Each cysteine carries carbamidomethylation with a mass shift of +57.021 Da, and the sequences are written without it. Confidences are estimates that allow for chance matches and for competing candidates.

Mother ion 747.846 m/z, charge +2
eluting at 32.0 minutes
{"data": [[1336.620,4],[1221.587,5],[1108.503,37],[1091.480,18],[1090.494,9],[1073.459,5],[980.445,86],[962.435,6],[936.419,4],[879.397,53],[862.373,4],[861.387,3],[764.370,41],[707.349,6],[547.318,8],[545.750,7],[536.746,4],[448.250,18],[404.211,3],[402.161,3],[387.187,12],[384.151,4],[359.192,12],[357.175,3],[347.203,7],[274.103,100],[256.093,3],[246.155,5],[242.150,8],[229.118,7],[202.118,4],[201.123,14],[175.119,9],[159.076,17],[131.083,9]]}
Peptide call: SADLQTN[+0.9840]GCVTTAR [confident]
Calculated monoisotopic mass: 1493.6780 Da | Backbone bonds with an ion: 12 of 13 | Species: Homo sapiens | Order taken from the database: S1-A2
Fragment assignments: 131.083 (a2); 159.076 (b2); 175.119 (y1); 201.123 (internal-VT); 229.118 (internal-DL); 242.150 (internal-LQ); 246.155 (y2); 256.093 (b3-18); 274.103 (b3); 347.203 (y3); 357.175 (internal-DLQ); 359.192 (a4); 387.187 (b4); 402.161 (internal-QTN[+0.9840]G); 448.250 (y4); 545.750 (y10-18^2); 547.318 (y5); 707.349 (y6); 764.370 (y7); 861.387 (y8-18); 862.373 (y8-17); 879.397 (y8); 962.435 (y9-18); 980.445 (y9); 1090.494 (y10-18); 1091.480 (y10-17); 1108.503 (y10); 1221.587 (y11); 1336.620 (y12)

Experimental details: The sample is from Homo sapiens. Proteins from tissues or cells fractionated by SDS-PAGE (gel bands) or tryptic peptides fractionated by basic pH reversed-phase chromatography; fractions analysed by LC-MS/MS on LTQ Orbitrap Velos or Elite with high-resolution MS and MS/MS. Sample conditions: clinical group: histologically normal; time: adult; material: adrenal gland; extract: SDS-PAGE gel protein fractionation; method: gel fractionation, LTQ Orbitrap Elite; fraction: 16. The sample was digested using trypsin. Precursors were fragmented using HCD.